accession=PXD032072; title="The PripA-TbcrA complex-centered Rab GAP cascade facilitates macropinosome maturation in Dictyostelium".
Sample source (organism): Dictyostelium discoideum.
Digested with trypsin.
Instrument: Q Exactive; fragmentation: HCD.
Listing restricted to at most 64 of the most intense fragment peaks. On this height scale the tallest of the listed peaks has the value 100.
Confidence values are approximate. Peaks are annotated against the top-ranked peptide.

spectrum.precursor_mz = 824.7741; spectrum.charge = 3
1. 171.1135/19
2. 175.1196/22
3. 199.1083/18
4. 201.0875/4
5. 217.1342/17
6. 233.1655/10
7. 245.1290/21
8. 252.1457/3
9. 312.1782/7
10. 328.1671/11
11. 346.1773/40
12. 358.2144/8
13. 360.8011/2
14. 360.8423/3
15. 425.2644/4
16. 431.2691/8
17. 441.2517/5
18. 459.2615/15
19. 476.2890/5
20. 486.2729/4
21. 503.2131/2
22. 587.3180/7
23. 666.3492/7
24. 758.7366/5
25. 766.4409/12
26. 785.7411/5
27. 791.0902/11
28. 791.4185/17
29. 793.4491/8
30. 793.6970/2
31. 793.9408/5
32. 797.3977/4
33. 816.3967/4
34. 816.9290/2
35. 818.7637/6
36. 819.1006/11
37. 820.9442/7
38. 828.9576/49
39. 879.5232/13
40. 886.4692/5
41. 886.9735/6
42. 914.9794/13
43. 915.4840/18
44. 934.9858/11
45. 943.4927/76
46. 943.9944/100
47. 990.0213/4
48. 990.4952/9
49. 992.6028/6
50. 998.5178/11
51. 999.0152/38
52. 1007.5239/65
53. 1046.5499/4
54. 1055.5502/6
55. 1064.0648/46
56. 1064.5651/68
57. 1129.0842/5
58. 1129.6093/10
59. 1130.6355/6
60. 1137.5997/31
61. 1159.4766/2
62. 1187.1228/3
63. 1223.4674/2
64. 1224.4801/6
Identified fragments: 175.1196: y1, 312.1782: y2, 425.2644: y3, 766.4409: y6, 879.5232: y7, 992.6028: y8, 828.9576: y14²⁺, 886.4692: y15²⁺, 914.9794: y16²⁺, 943.4927: y17²⁺, 1007.5239: y18²⁺, 1064.0648: y19²⁺, 1137.5997: y20²⁺, 758.7366: y20³⁺, 791.0902: y21³⁺, 199.1083: b2, 346.1773: b3, 459.2615: b4, 587.3180: b5, 816.3967: b8, 797.3977: b15²⁺, 934.9858: y17-NH3²⁺, 998.5178: y18-H2O²⁺, 999.0152: y18-NH3²⁺, 1055.5502: y19-NH3²⁺, 1129.0842: y20-NH3²⁺, 328.1671: b3-H2O, 441.2517: b4-H2O, 171.1135: a2, 431.2691: a4, 818.7637: p-H2O³⁺, 819.1006: p-NH3³⁺, 217.1342: int(PF-CO), 245.1290: int(PF), 358.2144: int(PFL), 486.2729: int(PFLQ), 791.4185: y21³⁺ M+1, 886.9735: y15²⁺ M+1, 915.4840: y16²⁺ M+1, 943.9944: y17²⁺ M+1, 1064.5651: y19²⁺ M+1
Interpretation: TPFLQGGDAGNREHLINNLIHR
Match probability: 99%
Formula: C107H170N36O32
From protein: Large ribosomal subunit protein uL30 (rpl7, P11874)
Residues: 223-244
Species: Dictyostelium discoideum
Measured neutral mass: 2471.300 Da
Residues whose order the peaks leave open: A9-H14, N17-L19